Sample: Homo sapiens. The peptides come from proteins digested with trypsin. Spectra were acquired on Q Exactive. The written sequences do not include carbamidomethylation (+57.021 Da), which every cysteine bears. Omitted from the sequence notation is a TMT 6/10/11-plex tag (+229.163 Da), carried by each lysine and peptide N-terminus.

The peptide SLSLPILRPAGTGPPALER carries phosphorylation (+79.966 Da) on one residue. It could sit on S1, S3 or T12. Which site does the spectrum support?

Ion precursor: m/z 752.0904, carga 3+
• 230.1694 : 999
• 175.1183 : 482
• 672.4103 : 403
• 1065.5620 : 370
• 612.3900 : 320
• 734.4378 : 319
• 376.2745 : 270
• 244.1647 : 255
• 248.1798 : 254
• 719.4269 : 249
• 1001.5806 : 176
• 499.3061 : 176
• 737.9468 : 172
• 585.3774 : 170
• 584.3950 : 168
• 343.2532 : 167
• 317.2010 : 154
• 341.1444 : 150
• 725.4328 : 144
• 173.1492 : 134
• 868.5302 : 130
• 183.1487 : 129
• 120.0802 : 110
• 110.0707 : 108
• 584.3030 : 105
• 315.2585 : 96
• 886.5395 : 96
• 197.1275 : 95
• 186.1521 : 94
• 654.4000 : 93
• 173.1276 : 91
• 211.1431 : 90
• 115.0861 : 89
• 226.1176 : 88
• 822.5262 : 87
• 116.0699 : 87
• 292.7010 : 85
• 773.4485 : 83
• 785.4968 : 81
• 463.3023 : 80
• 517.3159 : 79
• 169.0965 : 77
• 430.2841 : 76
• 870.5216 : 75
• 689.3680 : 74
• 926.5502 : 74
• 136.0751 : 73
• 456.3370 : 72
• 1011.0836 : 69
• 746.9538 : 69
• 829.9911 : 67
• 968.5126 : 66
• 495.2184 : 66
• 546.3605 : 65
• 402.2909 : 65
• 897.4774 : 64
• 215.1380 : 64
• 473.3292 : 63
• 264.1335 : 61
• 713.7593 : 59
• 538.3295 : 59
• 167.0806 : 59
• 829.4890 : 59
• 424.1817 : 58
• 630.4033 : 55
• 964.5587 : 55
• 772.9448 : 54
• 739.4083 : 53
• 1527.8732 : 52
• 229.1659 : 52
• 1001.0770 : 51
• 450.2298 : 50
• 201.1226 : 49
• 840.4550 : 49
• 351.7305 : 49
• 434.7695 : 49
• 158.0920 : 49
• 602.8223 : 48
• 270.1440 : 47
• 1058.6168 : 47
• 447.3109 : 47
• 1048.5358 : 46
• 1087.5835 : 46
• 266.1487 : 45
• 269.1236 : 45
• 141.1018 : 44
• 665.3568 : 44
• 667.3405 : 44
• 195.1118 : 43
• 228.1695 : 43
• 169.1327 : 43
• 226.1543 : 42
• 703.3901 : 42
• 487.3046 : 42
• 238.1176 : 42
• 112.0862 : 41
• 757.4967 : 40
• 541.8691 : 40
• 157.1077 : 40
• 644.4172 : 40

When tested against b1+ at 317.2010 and b2+ at 430.2841, the placement at S3 holds and the placement at S1 does not. Compatible with y9+ at 897.4774, y10+ at 968.5126 and y11+ at 1065.5620: S3. Not compatible: T12. The residue carrying it is S3: SLS[Phospho]LPILRPAGTGPPALER.

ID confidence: 99%
Fragment assignments:
* 175.1183 = y1+
* 739.4083 = y7+
* 840.4550 = y8+
* 897.4774 = y9+
* 968.5126 = y10+
* 1065.5620 = y11+
* 772.9448 = y15++
* 829.4890 = y16++
* 317.2010 = b1+
* 430.2841 = b2+
* 157.1077 = y1-H2O+
* 158.0920 = y1-NH3+
* 665.3568 = y6-NH3+
* 1048.5358 = y11-NH3+
* 602.8223 = y12-NH3++
* 499.3061 = b3-H3PO4+
* 612.3900 = b4-H3PO4+
* 822.5262 = b6-H3PO4+
* 546.3605 = b8-H3PO4++
* 630.4033 = b10-H3PO4++
* 737.9468 = b13-H3PO4++
* 870.5216 = b16-H3PO4++
* 402.2909 = a2+
* 719.4269 = precursor-H3PO4+++
* 226.1176 = int(PAG)
* 266.1487 = int(PPA)
* 112.0862 = imm(R-NH3)
* 230.1694 = cleaved tag
* 773.4485 = y15++ isotope
* 829.9911 = y16++ isotope